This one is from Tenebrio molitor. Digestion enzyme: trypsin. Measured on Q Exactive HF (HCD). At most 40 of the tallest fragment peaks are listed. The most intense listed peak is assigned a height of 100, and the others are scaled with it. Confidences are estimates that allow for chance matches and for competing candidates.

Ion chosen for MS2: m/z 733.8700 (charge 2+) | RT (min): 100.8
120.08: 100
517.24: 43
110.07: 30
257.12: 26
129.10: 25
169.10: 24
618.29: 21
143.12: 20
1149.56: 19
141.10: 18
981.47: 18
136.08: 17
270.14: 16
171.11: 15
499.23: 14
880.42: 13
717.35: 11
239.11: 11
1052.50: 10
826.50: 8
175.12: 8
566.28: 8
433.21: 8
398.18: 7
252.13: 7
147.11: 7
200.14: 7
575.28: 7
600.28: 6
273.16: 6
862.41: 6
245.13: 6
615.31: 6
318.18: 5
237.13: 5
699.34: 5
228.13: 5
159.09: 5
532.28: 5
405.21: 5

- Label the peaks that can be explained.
  110.07 [imm. H]; 120.08 [imm. F]; 136.08 [imm. Y]; 141.10 [PA-CO internal]; 143.12 [a2]; 169.10 [PA internal]; 171.11 [b2]; 239.11 [y2-H2O]; 245.13 [FP internal]; 252.13 [PAT-H2O internal]; 257.12 [y2]; 270.14 [PAT internal]; 318.18 [b3]; 398.18 [PYH internal]; 433.21 [PATY internal]; 499.23 [y4-H2O]; 517.24 [y4]; 532.28 [PATYV internal]; 566.28 [y10-H2O^2]; 575.28 [y10^2]; 600.28 [y5-H2O]; 618.29 [y5]; 699.34 [y6-H2O]; 717.35 [y6]; 862.41 [y7-H2O]; 880.42 [y7]; 981.47 [y8]; 1052.50 [y9]; 1149.56 [y10]

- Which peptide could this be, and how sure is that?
  GLFPATYVTPYHT
Certainty: high
Alternatives: none found

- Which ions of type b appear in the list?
  b2 and b3.

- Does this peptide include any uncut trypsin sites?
  Missed sites: 0.